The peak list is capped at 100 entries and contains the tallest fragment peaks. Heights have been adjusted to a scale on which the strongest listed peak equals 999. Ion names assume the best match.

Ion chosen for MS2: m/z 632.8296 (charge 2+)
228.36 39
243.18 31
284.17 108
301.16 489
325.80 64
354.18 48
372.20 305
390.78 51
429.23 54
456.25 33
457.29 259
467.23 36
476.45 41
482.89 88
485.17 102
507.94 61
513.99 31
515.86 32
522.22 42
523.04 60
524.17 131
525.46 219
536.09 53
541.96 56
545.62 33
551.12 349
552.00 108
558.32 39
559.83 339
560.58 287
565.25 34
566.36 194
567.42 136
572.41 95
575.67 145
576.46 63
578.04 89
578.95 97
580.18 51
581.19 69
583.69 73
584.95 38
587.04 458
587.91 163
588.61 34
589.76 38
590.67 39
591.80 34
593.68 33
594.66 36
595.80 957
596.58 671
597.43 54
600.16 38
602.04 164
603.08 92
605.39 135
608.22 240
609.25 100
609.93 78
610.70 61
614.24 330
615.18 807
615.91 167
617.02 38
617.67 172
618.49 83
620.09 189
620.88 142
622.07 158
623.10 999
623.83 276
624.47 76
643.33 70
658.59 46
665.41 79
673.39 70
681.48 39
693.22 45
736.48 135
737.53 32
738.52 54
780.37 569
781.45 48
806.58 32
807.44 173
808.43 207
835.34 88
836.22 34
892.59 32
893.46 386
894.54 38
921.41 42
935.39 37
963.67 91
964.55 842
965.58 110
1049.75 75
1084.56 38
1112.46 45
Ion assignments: y3 (457.29), y4 (572.41), y5 (643.33), y6 (780.37), y7 (893.46), y8 (964.55), y8++ (482.89), y9++ (551.12), b2 (301.16), b3 (372.20), b4 (485.17), b7 (808.43), b8 (921.41), b3-H2O (354.18), b4-H2O (467.23), a6 (665.41), prec-H2O++ (623.83), y6 13C (781.45), y7 13C (894.54), y8 13C (965.58)
Sequences that fit:
1. YHAIHADIYR[+6.0201] (99%)
Mods: a heavy SILAC label on R10
Chemical formula: C52[13C]6H83N17O15
Monoisotopic mass: 1263.6456 Da
Source protein: Methionine--tRNA ligase, cytoplasmic (Mars1, Q68FL6)
Observed mass: 1263.645 Da
Stretches of unproven order: Y9-R10

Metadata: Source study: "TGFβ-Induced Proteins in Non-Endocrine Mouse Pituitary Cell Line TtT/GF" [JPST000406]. The material is from Mus musculus. Sample conditions: strain: TtT/GF; material: cultured cells; silac mix: vehicle (light) and SB431542 TGFβ receptor I inhibitor (heavy); fraction: fraction 15. Proteins were cut into peptides with trypsin. Mass spectrometer: LTQ Orbitrap. The fragment scans are low resolution (about ±0.5 m/z).